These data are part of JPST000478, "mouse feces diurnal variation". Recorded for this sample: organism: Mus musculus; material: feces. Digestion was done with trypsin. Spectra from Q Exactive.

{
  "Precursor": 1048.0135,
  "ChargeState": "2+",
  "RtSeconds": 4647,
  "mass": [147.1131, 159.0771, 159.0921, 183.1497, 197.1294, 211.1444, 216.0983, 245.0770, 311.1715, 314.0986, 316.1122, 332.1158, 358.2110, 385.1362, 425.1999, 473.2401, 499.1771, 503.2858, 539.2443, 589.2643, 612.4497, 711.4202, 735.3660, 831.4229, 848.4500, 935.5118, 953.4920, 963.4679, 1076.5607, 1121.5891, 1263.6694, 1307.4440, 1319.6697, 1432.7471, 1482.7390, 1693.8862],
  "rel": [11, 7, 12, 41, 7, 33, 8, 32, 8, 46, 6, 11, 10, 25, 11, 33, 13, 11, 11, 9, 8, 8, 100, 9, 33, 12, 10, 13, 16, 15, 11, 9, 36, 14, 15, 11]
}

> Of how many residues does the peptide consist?
Residue count: 19.

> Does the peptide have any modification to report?
No modification to report.

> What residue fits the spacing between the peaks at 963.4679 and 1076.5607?
The difference is 113.0928, which corresponds to leucine or isoleucine (L/I), residue mass 113.0841.

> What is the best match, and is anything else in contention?
* TGAGNDFLGWIDLPVNYDK [99%]

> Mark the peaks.
y1 (147.1131), b2 (159.0771), immonium W (159.0921), internal LP-CO (183.1497), internal PV (197.1294), internal LP (211.1444), internal PVN (311.1715), y3 (425.1999), b6-NH3 (499.1771), y4 (539.2443), internal PVNYD (589.2643), y6 (735.3660), y7-NH3 (831.4229), y7 (848.4500), y8 (963.4679), y9 (1076.5607), y11 (1319.6697), y12 (1432.7471)